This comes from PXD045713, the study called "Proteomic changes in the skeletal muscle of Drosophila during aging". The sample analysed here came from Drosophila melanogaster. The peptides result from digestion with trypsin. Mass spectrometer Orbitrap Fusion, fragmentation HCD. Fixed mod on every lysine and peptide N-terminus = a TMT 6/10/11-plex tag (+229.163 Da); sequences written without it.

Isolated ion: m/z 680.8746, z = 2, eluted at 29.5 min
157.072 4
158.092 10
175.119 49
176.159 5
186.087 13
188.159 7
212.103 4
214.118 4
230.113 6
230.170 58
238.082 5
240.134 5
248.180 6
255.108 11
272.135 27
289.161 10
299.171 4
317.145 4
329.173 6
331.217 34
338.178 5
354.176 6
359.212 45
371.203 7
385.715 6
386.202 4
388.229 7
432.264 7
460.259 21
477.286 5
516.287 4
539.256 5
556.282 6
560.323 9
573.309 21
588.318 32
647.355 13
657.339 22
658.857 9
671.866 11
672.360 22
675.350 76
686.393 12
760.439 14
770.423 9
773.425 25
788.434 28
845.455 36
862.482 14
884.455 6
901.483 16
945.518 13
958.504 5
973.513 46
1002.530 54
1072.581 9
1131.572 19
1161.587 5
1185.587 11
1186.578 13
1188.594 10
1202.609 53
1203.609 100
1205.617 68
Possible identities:
* ETQSIGQVNR (99%)
Precursor mass error: +2.7 ppm
Source protein: LP02760p (Syx8, Q6NP24)
Species: Drosophila melanogaster
Order taken from the database: none
Fragment assignments: y1-NH3+ (158.09); y1+ (175.12); int. GQ (186.09); int. TQ-H2O (212.10); int. VN (214.12); int. TQ (230.11); tag ion (230.17); y2-NH3+ (272.14); y2+ (289.16); int. IGQ (299.17); int. TQS (317.15); a1+ (331.22); b1+ (359.21); y3-NH3+ (371.20); int. QSIG (386.20); y3+ (388.23); a2+ (432.26); b2+ (460.26); y4+ (516.29); y5-NH3+ (556.28); a3+ (560.32); y5+ (573.31); b3+ (588.32); a4+ (647.36); b4-H2O+ (657.34); precursor-H2O++ (671.87); precursor-NH3++ (672.36); b4+ (675.35); y6+ (686.39); a5+ (760.44); b5-H2O+ (770.42); y7+ (773.43); b5+ (788.43); b6+ (845.46); y8-NH3+ (884.46); y8+ (901.48); a7+ (945.52); b7+ (973.51); y9+ (1002.53); b8+ (1072.58)